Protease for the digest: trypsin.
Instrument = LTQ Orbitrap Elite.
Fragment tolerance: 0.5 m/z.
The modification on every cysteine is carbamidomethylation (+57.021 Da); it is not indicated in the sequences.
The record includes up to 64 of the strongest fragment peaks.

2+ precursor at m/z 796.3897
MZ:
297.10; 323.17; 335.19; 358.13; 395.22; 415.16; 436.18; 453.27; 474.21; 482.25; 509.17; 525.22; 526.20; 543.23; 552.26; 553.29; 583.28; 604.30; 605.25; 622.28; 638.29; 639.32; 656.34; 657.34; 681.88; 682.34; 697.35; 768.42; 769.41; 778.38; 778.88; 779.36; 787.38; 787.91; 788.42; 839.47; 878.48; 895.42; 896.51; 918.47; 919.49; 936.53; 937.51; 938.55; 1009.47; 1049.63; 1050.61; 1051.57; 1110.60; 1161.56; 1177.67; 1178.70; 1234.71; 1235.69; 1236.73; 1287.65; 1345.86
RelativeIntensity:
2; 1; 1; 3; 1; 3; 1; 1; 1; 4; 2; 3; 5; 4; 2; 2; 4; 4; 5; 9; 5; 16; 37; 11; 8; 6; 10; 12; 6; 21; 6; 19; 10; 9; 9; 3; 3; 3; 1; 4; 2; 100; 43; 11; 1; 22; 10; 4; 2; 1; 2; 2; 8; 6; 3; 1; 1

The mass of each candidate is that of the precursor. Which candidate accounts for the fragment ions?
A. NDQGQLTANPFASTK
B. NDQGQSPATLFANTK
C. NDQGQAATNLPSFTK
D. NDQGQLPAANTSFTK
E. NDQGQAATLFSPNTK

D, i.e. NDQGQLPAANTSFTK. Compare the matched b and y ions: 12 for A, 9 for B, 11 for C, 19 for D and 8 for E.

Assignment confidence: very strong, 99%
Interpreted peaks:
358.13: b3
395.22: y3
415.16: b4
482.25: y4
525.22: b5-H2O
526.20: b5-NH3
543.23: b5
583.28: y5
638.29: b6-H2O
639.32: b6-NH3
656.34: b6
657.34: b6 13C
681.88: y13++
697.35: y6
768.42: y7
769.41: y7 13C
787.38: parent-H2O++
839.47: y8
878.48: b9-NH3
895.42: b9
896.51: b9 13C
918.47: y9-H2O
936.53: y9
937.51: y9 13C
1009.47: b10
1049.63: y10
1050.61: y10 13C
1110.60: b11
1177.67: y11
1178.70: y11 13C
1234.71: y12
1235.69: y12 13C